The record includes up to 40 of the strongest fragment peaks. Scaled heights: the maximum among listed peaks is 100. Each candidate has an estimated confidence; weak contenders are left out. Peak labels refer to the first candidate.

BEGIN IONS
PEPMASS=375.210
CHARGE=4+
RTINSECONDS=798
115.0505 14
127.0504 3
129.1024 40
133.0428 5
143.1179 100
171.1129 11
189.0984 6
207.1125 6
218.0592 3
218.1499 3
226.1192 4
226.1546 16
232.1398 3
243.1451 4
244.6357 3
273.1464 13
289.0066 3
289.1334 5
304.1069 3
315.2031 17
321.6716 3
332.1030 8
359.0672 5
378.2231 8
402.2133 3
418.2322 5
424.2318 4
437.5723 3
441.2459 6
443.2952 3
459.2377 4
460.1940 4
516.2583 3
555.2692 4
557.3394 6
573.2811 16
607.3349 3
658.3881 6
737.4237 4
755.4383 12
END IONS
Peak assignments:
143.1179 → a2
315.2031 → y3
226.1546 → KP internal
115.0505 → GG internal
755.4383 → y7
171.1129 → b2
378.2231 → y7^2+
332.1030 → GGGC(+57.02) internal
658.3881 → y6
441.2459 → PTNK internal
557.3394 → y5
133.0428 → immonium C(cam)
289.1334 → C(+57.02)K internal
459.2377 → GC(+57.02)KL internal
737.4237 → y7-18
243.1451 → NK internal
424.2318 → y12^3+
443.2952 → y4
402.2133 → C(+57.02)KL internal
607.3349 → y11^2+
218.1499 → y2
218.0592 → GC(+57.02) internal
Candidate: GIGGGC(+57.02)KLPTNKPKA - 99%
Modified residues: carbamidomethylation on C6 | Calculated monoisotopic mass: 1496.8133 Da | From protein: Uncharacterized protein (CCNA_00398, A0A0H3C6R0) | Residues: 438-452 | Order not shown by the fragments: G1-I2, G5-L8, K14-A15

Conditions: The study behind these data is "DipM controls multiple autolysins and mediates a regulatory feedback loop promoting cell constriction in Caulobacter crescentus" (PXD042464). Organism of origin: Caulobacter vibrioides. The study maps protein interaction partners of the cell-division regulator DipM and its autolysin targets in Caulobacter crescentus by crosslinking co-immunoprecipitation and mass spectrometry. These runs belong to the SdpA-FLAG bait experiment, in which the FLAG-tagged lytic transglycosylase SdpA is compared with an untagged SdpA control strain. Formaldehyde-crosslinked cells grown in M2G with xylose were lysed (French press, Triton X-100), anti-FLAG magnetic bead pull-down, on-bead trypsin digestion, C18 cleanup, LC-MS/MS on Q Exactive Plus. Experimental condition: strain: NA1000 derivative; material: cells; extract: anti-FLAG co-immunoprecipitation after formaldehyde crosslinking. Protein digestion was performed with trypsin. Precursors were fragmented using HCD; instrument: Q Exactive Plus.